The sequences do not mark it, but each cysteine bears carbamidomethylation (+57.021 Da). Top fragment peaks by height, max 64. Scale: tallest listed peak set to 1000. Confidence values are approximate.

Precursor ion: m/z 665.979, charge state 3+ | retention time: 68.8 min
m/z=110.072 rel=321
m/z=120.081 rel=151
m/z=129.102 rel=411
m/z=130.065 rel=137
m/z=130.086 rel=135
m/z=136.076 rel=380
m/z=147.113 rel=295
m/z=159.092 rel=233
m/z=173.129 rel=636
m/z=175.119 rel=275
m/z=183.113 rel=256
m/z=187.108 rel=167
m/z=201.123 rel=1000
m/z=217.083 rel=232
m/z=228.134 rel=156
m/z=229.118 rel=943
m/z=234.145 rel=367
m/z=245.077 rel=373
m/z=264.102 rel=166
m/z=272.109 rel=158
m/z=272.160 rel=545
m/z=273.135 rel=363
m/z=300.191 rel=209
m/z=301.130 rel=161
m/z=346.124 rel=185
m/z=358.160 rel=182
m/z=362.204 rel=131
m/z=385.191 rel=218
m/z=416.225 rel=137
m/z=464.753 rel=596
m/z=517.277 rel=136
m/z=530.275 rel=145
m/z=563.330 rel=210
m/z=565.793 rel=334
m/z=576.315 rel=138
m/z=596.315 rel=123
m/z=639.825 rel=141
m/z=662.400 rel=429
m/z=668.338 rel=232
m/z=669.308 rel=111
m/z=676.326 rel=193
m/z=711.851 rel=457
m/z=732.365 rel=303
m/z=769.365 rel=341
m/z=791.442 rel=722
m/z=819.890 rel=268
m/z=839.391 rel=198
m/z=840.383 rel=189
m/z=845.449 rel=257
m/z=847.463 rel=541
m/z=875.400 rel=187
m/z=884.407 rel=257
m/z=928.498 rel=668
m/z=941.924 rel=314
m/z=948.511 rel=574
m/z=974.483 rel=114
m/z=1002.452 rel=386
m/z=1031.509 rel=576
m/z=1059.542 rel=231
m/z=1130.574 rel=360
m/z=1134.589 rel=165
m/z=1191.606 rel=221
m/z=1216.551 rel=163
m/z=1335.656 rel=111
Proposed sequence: IDETDSGSGWTGTLRGESK (confident)
Mods: none
Calculated mass: 1994.9181 Da
Intensity explained: 40%
Backbone bonds with an ion: 14 of 18
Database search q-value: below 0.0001
Neutral mass: 1994.915 Da
Order not fixed by the main ion series: G12-L14, R15-E17
Peak labels:
mz,ion
147.113,y1
234.145,y2
576.315,y5
847.463,y8
948.511,y9
1134.589,y10
1191.606,y11
596.315,y11++
639.825,y12++
1335.656,y13
668.338,y13++
711.851,y14++
769.365,y15++
819.890,y16++
884.407,y17++
941.924,y18++
229.118,b2
358.160,b3
129.102,y1-H2O
130.086,y1-NH3
875.400,y17-H2O++
201.123,a2
346.124,internal-DET
159.092,Imm-W
Another precursor seems to contribute: TVAMHEVFLQR [z=2] - y1 175.119, b3 272.160, y4 563.330, y5 662.400, y6 791.442, y7 928.498, y8 1059.542, y9 1130.574

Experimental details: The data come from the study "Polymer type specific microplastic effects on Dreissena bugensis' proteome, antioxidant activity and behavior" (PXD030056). The biological source of the sample is Dreissena rostriformis bugensis. Conditions of this sample: material: digestive gland. Cleaved with trypsin. Instrument = Q Exactive HF-X.